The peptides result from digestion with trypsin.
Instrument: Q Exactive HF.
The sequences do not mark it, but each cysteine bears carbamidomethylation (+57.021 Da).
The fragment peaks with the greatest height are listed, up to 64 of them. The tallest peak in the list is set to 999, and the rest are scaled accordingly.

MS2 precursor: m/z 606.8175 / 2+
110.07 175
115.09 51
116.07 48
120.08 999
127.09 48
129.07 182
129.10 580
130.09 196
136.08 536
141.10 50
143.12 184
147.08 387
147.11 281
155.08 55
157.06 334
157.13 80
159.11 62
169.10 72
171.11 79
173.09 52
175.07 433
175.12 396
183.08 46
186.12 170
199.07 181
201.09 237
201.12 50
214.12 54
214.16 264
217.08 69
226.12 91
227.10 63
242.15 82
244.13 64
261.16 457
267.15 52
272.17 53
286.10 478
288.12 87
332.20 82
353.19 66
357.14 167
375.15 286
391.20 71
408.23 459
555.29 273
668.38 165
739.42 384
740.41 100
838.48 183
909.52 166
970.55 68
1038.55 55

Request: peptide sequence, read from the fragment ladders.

Taking the precursor at m/z 606.8175 with its charge of 2+, we get a neutral mass of 1211.620 Da.

y ions, from the C-terminus, starting at water plus a proton (19.018):
y1 147.11: +128.09 = K
y2 261.16: +114.05 = N
y3 408.23: +147.07 = F
y4 555.29: +147.06 = F
y5 668.38: +113.09 = L/I
y6 739.42: +71.04 = A
y7 838.48: +99.06 = V
y8 909.52: +71.04 = A
Last y ion to MH+: 303.11 = an open gap

The b ladder begins at 1.007 (a proton) and is read from the N-terminus:
b2 175.07: +174.06 = maybe S + S
b4 375.15: +200.08 = a gap that may be A + E (this step gives no order)

The complement of y 909.52 lies 129.05 from b 175.07: E

Sequence with mass gaps: [gap 174.06]EAVALFFNK. I and L are not distinguished.

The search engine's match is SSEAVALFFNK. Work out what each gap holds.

SS weighs 174.064, for the gap of 174.06.
The whole peptide comes to 1211.619 Da, against 1211.620 measured.

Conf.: 99%
Peak identities: F immonium 120.08, y1-H2O 129.10, y1-NH3 130.09, internal-AV-CO 143.12, a2 147.08, y1 147.11, b2-H2O 157.06, internal-AV 171.11, internal-EA-CO 173.09, b2 175.07, internal-EA-H2O 183.08, internal-SE-H2O 199.07, internal-EA 201.09, internal-SE 217.08, internal-AVA 242.15, y2-NH3 244.13, y2 261.16, b3-H2O 286.10, internal-SEA 288.12, internal-ALF 332.20, b4-H2O 357.14, b4 375.15, y3-NH3 391.20, y3 408.23, y4 555.29, y5 668.38, y6 739.42, y7 838.48, y8 909.52